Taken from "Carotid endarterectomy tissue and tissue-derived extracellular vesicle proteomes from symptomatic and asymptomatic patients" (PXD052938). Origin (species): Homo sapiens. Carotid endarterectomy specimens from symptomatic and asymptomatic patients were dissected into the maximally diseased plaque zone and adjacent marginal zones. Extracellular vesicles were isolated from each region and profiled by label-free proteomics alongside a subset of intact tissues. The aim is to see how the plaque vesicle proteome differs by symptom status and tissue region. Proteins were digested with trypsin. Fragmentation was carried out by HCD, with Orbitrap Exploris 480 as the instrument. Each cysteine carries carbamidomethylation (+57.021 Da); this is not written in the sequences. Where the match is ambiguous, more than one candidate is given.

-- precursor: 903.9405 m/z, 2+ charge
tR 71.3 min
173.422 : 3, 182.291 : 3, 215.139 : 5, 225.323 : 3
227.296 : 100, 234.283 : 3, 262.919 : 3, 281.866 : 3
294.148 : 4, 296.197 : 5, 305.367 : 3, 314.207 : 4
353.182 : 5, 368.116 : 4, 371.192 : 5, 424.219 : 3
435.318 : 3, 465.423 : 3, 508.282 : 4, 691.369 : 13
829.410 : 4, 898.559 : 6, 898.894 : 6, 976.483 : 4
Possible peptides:
#1 EIQAQNFFSSFTLM(ox)K	90%
Modified residues: oxidation on M14
Monoisotopic mass: 1805.8658 Da
Mass error: +0.3 ppm
Explained intensity: 17%
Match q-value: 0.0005
From protein: N-acetyl-D-glucosamine kinase (NAGK, Q9UJ70)
Fragment ions: 294.148 (y2), 508.282 (y4), 829.410 (y7), 976.483 (y8), 371.192 (b3), 353.182 (b3-H2O), 424.219 (b4-H2O), 215.139 (a2)